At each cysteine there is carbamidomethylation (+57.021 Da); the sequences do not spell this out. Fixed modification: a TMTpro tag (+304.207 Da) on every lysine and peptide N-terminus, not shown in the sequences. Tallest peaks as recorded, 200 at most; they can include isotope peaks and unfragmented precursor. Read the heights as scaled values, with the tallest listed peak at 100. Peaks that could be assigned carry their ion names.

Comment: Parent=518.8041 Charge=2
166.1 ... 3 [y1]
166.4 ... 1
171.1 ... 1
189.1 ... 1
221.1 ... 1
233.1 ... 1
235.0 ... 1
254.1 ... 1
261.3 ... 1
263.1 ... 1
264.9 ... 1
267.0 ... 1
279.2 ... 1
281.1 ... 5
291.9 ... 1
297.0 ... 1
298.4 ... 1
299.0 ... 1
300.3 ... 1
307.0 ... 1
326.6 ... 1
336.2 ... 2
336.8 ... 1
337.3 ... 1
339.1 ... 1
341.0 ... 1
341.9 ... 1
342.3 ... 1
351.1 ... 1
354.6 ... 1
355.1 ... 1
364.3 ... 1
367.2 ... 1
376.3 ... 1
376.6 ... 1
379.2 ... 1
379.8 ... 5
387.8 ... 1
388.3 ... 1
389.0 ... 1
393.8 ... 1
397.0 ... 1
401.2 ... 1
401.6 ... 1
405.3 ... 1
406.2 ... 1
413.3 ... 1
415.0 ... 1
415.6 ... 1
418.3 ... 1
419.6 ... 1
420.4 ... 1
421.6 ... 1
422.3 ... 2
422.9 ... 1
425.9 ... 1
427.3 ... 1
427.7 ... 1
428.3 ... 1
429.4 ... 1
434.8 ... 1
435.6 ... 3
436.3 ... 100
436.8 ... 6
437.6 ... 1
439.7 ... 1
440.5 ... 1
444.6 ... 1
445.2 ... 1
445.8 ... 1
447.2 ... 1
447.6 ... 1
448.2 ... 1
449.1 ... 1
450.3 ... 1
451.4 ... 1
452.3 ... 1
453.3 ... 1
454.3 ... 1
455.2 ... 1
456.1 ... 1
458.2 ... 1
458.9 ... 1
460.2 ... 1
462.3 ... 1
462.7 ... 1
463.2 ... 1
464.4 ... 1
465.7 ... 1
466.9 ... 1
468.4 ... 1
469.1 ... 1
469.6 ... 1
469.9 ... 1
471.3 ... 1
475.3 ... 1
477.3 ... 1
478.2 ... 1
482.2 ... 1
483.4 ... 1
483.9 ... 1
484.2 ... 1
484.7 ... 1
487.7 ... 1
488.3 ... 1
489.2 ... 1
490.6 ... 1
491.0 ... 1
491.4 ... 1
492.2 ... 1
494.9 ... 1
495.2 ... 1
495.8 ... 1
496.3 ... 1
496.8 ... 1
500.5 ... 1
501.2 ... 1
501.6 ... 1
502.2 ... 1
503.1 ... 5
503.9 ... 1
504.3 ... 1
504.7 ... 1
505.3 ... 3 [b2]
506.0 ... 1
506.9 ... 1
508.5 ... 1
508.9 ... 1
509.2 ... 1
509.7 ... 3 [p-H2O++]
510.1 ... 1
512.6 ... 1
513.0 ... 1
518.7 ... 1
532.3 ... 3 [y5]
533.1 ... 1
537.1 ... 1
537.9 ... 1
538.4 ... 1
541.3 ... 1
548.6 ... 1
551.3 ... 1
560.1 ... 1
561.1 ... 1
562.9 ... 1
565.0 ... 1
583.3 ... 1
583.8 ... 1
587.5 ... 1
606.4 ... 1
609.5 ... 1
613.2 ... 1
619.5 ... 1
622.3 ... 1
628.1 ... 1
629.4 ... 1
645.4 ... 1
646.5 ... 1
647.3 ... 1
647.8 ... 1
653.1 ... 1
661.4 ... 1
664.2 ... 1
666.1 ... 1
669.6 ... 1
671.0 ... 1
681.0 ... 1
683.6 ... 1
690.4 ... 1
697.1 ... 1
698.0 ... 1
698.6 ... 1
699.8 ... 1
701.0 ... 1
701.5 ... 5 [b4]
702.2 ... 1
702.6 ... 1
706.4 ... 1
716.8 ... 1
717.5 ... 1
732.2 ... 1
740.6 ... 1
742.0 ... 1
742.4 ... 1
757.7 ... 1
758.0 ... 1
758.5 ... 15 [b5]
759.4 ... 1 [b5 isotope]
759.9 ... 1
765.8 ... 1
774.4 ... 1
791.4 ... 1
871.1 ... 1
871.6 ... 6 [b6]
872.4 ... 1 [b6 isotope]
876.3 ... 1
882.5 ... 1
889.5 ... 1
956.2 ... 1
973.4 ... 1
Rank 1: AEPVGLF
Chance of being right: 99%
Modified residues: only the fixed ones
Chemical formula: C43[13C]7H78N8[15N]2O13
Precursor error: +1.1 ppm
Cleavages seen: 4 of 6
Taxon: Streptomyces formicae
Precursor neutral mass: 1035.594 Da
Peptide ends: one end was not made by the enzyme

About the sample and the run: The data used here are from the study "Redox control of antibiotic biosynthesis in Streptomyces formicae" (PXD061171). Derived from Streptomyces formicae. The sample: material: whole-cell biomass; medium: SFM agar; time: 5 days growth. enzyme=trypsin. Instrument = Orbitrap Eclipse; fragmentation = CID. The fragment scans are low resolution (about ±0.5 m/z).